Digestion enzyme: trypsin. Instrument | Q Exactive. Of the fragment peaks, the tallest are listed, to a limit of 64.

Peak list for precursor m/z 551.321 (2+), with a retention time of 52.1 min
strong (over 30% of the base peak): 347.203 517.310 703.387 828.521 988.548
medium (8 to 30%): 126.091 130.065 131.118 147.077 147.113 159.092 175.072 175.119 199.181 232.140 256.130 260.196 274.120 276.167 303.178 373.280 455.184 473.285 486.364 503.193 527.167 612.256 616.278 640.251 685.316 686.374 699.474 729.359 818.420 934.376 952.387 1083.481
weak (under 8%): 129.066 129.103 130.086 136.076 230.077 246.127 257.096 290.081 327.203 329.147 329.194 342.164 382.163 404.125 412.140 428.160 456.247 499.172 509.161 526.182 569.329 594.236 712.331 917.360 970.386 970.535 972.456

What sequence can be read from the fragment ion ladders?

In neutral form, the 2+ precursor at m/z 551.321 has a mass of 1100.627 Da.

y ladder, read from the C-terminal end, beginning with water plus a proton (19.018):
y1 147.113: +128.095 = K
y2 260.196: +113.083 = L/I
y3 373.280: +113.084 = L/I
y4 486.364: +113.084 = L/I
y6 699.474: +213.110 = possibly G + R, or N + V (order not shown)
y7 828.521: +129.047 = E
y8 988.548: +160.027 = C(+57.02)
Intact peptide (MH+) less the final y ion: 113.09 = L/I

b series (read from the N-terminus; start 1.007, a proton):
b2 274.120: +273.113 = possibly C(+57.02) + L/I, or S + W (order not shown)
b 616.278: +342.158 = a gap (residues unknown)
b 729.359: +113.081 = L/I
Difference between MH+ less water and the last b ion: 354.27 = a gap (residues unknown)

So far the sequence reads LC(+57.02)E[gap 213.110]LLLK, with masses in place of the unread parts. Any L could be I.

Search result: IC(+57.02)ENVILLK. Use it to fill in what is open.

213.110 Da is NV, whose residues add up to 213.111.
Its calculated mass is 1100.626 Da, and the precursor gives 1100.627.

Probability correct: 0.99
Peak annotations:
y(1)+ +K	147.11
y(2)+ +L	260.20
y(3)+ +L	373.28
y(4)+ +I	486.36
y(6)+ +NV	699.47
y(7)+ +E	828.52
y(8)+ +C(+57.02)	988.55
b(2)+ +IC(+57.02)	274.12
b(5)+ +ENV	616.28
b(6)+ +I	729.36
y(1)-H2O+	129.10
y(1)-NH3+	130.09
y(8)-H2O+	970.54
b(6)-NH3+	712.33
a(2)+	246.13
int. NVI	327.20
int. C(+57.02)EN	404.13
int. ENVI	456.25
int. C(+57.02)ENV	503.19